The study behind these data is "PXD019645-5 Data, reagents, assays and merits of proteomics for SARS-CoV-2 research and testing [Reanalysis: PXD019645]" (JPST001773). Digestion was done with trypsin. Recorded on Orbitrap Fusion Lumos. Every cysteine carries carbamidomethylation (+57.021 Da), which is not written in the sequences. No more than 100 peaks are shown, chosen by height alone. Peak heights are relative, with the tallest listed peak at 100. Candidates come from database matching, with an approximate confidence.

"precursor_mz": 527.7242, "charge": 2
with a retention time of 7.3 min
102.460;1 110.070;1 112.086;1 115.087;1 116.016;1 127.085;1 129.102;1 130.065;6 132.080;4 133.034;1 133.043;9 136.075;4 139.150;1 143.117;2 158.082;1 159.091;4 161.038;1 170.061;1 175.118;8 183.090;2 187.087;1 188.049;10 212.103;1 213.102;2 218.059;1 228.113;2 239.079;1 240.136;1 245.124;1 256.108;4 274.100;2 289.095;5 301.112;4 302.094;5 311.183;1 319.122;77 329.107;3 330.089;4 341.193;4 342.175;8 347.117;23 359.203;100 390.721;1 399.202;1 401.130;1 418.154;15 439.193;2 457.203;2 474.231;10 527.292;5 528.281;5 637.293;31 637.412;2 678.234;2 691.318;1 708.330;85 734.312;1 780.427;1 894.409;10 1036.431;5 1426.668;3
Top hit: CWAYDPSR (confidence 0.99)
Modifications: only the fixed ones | Theoretical neutral mass: 1053.4338 Da | Error: +0.0 ppm | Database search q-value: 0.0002 | Stretches of unproven order: P6-S7
Marked peaks:
y1	175.118
y3	359.203
y4	474.231
y5	637.293
y6	708.330
y7	894.409
b2	347.117
b3	418.154
y2-NH3	245.124
y3-H2O	341.193
y3-NH3	342.175
y4-NH3	457.203
y7-NH3++	439.193
b2-H2O	329.107
b5-H2O	678.234
a1	133.043
a2	319.122
imm R-NH3	112.086
imm Y	136.075
imm W	159.091